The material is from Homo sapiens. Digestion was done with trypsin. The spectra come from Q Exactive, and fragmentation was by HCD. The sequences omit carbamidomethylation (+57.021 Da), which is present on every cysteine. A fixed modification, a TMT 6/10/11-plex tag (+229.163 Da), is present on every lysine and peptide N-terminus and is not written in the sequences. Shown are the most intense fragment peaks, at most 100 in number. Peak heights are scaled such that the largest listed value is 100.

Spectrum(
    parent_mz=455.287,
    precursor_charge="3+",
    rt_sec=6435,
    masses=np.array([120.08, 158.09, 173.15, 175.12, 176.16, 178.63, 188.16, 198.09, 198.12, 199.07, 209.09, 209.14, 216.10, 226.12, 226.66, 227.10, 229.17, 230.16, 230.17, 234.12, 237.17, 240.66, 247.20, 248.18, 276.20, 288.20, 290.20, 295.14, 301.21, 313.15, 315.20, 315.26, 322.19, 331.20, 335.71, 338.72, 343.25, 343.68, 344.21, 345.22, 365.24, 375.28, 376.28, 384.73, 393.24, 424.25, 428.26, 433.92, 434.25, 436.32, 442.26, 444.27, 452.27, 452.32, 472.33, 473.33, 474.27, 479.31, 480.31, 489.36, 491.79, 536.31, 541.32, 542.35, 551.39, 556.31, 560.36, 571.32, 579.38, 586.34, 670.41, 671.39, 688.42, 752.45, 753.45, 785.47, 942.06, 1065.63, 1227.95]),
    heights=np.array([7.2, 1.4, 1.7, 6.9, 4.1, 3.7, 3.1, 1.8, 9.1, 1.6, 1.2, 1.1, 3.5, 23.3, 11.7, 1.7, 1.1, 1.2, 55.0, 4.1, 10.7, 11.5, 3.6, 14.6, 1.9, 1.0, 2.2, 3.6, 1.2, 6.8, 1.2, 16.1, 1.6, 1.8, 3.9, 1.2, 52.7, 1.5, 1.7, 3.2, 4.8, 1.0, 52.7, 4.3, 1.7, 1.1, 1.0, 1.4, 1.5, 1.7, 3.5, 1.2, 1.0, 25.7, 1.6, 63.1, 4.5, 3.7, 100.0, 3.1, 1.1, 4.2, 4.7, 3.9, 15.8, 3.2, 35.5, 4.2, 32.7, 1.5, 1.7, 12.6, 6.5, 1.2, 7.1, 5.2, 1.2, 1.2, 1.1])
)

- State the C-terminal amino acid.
  Lysine, written K.

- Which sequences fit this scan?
  LHVPQSPK - very high

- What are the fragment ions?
  376.28 is y1 +K, 473.33 is y2 +P, 237.17 is y2^2, 560.36 is y3 +S, 688.42 is y4 +Q, 785.47 is y5 +P, 393.24 is y5^2, 343.25 is b1 +L, 480.31 is b2 +H, 240.66 is b2^2, 579.38 is b3 +V, 290.20 is b3^2, 338.72 is b4^2 +P, 542.35 is y3-18, 670.41 is y4-18, 671.39 is y4-17, 335.71 is y4-18^2, 384.73 is y5-17^2, 315.26 is a1, 452.32 is a2, 551.39 is a3, 198.09 is internal QS-18, 198.12 is internal PQ-28, 216.10 is internal QS, 226.12 is internal PQ, 295.14 is internal PQS-18, 313.15 is internal PQS, 230.17 is cleaved tag

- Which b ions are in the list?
  b1, b2, b3 and b4.

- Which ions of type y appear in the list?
  y1, y2, y3, y4 and y5.

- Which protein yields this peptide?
  Villin-like protein (VILL, O15195), residues 44 to 51.